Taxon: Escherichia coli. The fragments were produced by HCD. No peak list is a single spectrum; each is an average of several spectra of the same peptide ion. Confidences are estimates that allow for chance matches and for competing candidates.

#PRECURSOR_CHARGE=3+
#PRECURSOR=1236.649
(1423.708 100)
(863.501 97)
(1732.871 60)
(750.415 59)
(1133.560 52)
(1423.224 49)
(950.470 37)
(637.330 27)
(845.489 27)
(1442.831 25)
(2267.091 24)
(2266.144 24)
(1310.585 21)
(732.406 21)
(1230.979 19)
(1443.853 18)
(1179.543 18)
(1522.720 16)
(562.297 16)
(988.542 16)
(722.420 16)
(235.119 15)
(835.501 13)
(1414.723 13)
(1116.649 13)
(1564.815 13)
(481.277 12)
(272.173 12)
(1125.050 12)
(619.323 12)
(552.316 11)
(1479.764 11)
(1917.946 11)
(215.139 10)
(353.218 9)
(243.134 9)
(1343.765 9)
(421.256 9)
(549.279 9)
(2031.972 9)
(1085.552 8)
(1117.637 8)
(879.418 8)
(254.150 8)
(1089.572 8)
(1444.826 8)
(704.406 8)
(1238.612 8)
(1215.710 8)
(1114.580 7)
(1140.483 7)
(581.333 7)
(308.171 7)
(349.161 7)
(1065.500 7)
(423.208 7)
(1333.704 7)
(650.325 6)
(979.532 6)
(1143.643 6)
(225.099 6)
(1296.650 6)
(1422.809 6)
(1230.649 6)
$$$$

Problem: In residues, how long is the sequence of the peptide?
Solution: The peptide has 35 residues.

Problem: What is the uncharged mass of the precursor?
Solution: The calculation (m/z − 1.00728) × 3 returns 3706.925 Da.

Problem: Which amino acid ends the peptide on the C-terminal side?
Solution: R = arginine.

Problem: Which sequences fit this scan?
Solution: ELLSHGLLPGVVQVPHNGQPIVLMNDAQTTGGYPR
How sure: 0.99

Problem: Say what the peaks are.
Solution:
* 215.139 = a(2)
* 225.099 = internal SH
* 235.119 = internal PH
* 243.134 = b(2)
* 254.150 = internal PGV
* 272.173 = y(2)
* 308.171 = internal HGL
* 349.161 = internal PHN
* 353.218 = internal PGVV
* 421.256 = internal HGLL
* 481.277 = internal PGVVQ
* 549.279 = y(5)
* 562.297 = b(5)-H2O
* 619.323 = b(6)-H2O
* 637.330 = b(6)
* 650.325 = y(6)
* 722.420 = a(7)
* 732.406 = b(7)-H2O
* 750.415 = b(7)
* 835.501 = a(8)
* 845.489 = b(8)-H2O
* 863.501 = b(8)
* 879.418 = y(8)
* 950.470 = y(9)
* 979.532 = b(19)-H2O^2+
* 988.542 = b(19)^2+
* 1065.500 = y(10)
* 1116.649 = b(11)
* 1117.637 = b(11) iso1
* 1125.050 = y(21)-NH3^2+
* 1133.560 = y(21)^2+
* 1179.543 = y(11)
* 1215.710 = b(12)
* 1230.649 = p-H2O^3+
* 1230.979 = p-NH3^3+
* 1238.612 = y(23)-NH3^2+
* 1296.650 = y(24)^2+
* 1310.585 = y(12)
* 1343.765 = b(13)
* 1414.723 = y(27)-NH3^2+
* 1423.224 = y(27)^2+
* 1423.708 = y(27)^2+ iso1
* 1442.831 = b(14)
* 1443.853 = b(14) iso1
* 1479.764 = y(28)^2+
* 1522.720 = y(14)
* 1564.815 = y(30)^2+
* 1732.871 = y(16)
* 1917.946 = y(18)
* 2031.972 = y(19)
* 2266.144 = y(21)